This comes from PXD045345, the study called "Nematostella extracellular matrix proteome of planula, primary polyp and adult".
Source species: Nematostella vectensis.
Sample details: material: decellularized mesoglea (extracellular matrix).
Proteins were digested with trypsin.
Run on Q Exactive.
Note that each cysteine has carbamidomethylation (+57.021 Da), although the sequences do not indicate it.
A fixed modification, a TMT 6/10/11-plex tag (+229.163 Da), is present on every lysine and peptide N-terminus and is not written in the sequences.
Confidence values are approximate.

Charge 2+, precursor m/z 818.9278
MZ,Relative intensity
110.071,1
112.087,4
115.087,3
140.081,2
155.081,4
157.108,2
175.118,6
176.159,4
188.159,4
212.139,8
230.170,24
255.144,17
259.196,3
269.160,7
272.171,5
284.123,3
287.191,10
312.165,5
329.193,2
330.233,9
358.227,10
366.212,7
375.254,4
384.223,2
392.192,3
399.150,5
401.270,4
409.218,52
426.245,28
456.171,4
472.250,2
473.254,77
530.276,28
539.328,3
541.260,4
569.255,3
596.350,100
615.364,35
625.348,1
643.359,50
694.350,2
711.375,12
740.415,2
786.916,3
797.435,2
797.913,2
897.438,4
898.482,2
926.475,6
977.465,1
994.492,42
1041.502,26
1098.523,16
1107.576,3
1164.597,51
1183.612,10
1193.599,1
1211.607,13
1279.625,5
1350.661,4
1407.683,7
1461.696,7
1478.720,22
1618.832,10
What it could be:
1. GADGLPGEDGIPGPR 99%
Mass error: -0.5 ppm
Bonds covered: 14 of 14
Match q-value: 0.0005
From protein: Fibrillar collagen NC1 domain-containing protein (NEMVEDRAFT_v1g205652, A7S288)
Protein's organism: Nematostella vectensis
Neutral mass: 1635.841 Da
Marked peaks:
immonium R-NH3 112.087
internal PG 155.081
y1-H2O 157.108
y1 175.118
cleaved tag 230.170
y2-NH3 255.144
a1 259.196
y2 272.171
internal PGE 284.123
b1 287.191
y3-NH3 312.165
y3 329.193
a2 330.233
b2 358.227
internal PGED 399.150
y4-NH3 409.218
y4 426.245
internal PGEDG 456.171
b3 473.254
b4 530.276
y5 539.328
internal PGEDGI 569.255
y6 596.350
a5 615.364
b5-H2O 625.348
b5 643.359
y7-NH3 694.350
y7 711.375
b6 740.415
b7 797.435
y9 897.438
a8 898.482
b8 926.475
y10-NH3 977.465
y10 994.492
b9 1041.502
b10 1098.523
y11 1107.576
y12 1164.597
a11 1183.612
b11-H2O 1193.599
b11 1211.607
y13 1279.625
y14 1350.661